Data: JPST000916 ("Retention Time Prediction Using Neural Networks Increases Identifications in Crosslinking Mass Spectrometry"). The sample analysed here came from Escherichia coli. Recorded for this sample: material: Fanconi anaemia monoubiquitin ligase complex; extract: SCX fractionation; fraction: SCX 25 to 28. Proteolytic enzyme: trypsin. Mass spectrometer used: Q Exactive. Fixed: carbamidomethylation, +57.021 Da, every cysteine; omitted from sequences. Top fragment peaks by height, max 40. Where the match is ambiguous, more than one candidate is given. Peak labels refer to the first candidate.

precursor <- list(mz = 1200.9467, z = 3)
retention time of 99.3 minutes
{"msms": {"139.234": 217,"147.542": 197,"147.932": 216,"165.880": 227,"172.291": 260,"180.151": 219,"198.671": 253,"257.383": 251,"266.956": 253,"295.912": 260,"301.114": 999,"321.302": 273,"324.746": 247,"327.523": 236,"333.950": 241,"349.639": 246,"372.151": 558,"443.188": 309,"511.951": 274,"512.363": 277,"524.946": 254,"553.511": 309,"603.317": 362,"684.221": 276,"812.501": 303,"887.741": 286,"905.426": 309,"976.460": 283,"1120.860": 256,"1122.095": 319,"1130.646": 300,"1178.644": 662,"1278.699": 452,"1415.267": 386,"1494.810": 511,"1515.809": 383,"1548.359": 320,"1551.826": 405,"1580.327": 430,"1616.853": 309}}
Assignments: y(5) at 603.317, y(8) at 905.426, y(9) at 976.460, y(15) at 1515.809, b(3) at 301.114, b(4) at 372.151, b(5) at 443.188
Best hit: ANDAAGDGTTTATVLAQAIITEGLKAVAAGMNPMDLK
Estimated confidence: 60%
Neutral mass: 3599.818 Da